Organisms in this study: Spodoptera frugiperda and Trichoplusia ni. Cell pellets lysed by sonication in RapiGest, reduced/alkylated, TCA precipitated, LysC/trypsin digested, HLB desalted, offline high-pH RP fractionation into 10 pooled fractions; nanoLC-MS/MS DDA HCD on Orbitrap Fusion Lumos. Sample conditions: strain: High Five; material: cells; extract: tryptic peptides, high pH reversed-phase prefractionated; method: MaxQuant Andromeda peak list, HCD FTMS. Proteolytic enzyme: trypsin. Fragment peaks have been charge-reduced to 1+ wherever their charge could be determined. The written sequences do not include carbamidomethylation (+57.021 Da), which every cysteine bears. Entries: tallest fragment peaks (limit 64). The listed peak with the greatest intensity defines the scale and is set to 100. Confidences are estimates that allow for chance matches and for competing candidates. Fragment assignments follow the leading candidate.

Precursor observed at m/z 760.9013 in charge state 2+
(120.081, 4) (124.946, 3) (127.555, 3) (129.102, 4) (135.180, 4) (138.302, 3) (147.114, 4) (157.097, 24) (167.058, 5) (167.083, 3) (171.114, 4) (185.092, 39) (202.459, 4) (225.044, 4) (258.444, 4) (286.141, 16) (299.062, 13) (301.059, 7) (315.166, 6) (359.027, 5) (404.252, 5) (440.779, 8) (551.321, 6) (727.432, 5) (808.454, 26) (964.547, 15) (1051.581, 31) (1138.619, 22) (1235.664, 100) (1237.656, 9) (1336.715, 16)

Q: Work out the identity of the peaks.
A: 147.114: y1, 404.252: y4, 551.321: y5, 808.454: y8, 964.547: y10, 1051.581: y11, 1138.619: y12, 1235.664: y13, 1336.715: y14, 185.092: b2, 286.141: b3, 129.102: y1-H2O, 167.083: b2-H2O, 157.097: a2, 171.114: internal GL, 120.081: Imm-F

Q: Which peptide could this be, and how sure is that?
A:
  SPTPSSGVGSLFSGLK	almost certain